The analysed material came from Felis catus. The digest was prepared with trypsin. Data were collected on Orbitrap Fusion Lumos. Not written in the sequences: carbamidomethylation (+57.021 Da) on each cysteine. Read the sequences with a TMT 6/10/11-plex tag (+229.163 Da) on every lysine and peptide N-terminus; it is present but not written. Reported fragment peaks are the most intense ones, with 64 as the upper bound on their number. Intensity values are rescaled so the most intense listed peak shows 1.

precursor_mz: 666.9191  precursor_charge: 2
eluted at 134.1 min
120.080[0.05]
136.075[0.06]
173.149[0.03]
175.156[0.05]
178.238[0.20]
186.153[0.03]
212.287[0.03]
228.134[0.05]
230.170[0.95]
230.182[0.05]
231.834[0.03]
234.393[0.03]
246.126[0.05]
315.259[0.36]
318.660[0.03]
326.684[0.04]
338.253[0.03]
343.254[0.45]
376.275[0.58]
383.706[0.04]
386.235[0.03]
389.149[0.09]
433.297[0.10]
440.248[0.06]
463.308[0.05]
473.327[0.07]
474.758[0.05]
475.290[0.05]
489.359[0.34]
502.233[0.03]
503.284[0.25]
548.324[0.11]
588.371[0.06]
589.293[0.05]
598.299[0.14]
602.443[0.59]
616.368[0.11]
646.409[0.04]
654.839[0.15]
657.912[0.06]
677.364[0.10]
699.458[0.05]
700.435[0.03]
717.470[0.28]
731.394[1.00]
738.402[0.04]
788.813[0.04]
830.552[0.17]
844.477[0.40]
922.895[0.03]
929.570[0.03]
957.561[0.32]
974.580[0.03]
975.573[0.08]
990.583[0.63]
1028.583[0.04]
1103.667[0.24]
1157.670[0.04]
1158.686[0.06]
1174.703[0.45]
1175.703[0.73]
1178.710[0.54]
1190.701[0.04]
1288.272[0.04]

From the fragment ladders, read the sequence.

The precursor, m/z 666.9191 with charge state 2+, has neutral mass 1331.824 Da.

Stepping through the y ions from the C-terminus, beginning from water plus a proton (19.018):
y1 376.275: +357.257 = K(+229.16)
y2 489.359: +113.084 = L/I
y3 602.443: +113.084 = L/I
y4 717.470: +115.027 = D
y5 830.552: +113.082 = L/I
y6 990.583: +160.031 = C(+57.02)
Interval from the last y ion to the full peptide (MH+): 342.25 = L/I with the terminal +229.16

b ions: N-terminus first, starting mass one proton (1.007):
b1 343.254: +342.247 = L/I with the terminal +229.16
b2 503.284: +160.030 = C(+57.02)
b3 616.368: +113.084 = L/I
b4 731.394: +115.026 = D
b5 844.477: +113.083 = L/I
b6 957.561: +113.084 = L/I
Whole peptide (MH+, less water) minus the last b ion: 357.26 = K(+229.16)

Peptide match ICLDILK; calc. mass 1331.825 Da. Caveat: nothing in these steps tells L from I.

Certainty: fairly confident
Could also be: LCLDLLK (doubtful)
Annotated peaks (top candidate): {"376.275": "y1", "489.359": "y2", "602.443": "y3", "717.470": "y4", "830.552": "y5", "990.583": "y6", "343.254": "b1", "503.284": "b2", "616.368": "b3", "731.394": "b4", "844.477": "b5", "957.561": "b6", "699.458": "y4-H2O", "315.259": "a1", "475.290": "a2", "588.371": "a3", "929.570": "a6", "657.912": "precursor-H2O^2+", "389.149": "internal CLD", "502.233": "internal CLDI", "230.170": "intact tag"}